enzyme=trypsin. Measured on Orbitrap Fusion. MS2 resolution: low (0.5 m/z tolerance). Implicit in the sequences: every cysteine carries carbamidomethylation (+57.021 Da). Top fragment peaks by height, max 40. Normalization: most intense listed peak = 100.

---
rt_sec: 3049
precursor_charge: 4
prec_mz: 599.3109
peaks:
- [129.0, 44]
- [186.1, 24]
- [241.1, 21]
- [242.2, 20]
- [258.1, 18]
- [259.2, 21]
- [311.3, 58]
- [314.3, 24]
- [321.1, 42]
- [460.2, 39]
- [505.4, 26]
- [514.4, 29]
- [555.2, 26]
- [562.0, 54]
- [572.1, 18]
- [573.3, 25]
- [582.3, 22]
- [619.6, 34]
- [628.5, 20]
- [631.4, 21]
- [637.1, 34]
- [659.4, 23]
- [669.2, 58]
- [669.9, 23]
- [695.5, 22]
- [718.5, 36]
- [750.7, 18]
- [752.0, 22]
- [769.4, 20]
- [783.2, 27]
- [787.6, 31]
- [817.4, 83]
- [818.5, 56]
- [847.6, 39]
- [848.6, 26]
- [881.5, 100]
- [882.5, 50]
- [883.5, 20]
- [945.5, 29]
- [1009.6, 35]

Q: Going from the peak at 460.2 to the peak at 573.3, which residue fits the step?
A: With a residue mass of 113.1, leucine or isoleucine (L/I) matches the gap of 113.1.

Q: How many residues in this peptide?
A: The peptide is 20 residues long.

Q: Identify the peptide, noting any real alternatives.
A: TTEQLQEEVVDLKGELFM[+15.9949]LR [99%]

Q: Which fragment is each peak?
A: y7 881.5, y11 2+ 669.2, y9 2+ 562.0, y7 13C 882.5, b4 460.2, y14 2+ 847.6, y12 2+ 718.5, y8 1009.6, b11 2+ 637.1, y10 2+ 619.6, y13 2+ 783.2, b5-H2O 555.2, y8 2+ 505.4, b5 573.3, b3-H2O 314.3, y5 695.5, y4 582.3

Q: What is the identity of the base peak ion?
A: The peak at m/z 881.5 is y7: the last 7 residues (GELFMLR), charge 1+.

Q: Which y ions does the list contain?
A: y4, y5, y7, y8, y9, y10, y11, y12, y13 and y14.

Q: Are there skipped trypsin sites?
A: The peptide has 1, after K13.

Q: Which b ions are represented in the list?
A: b4, b5 and b11.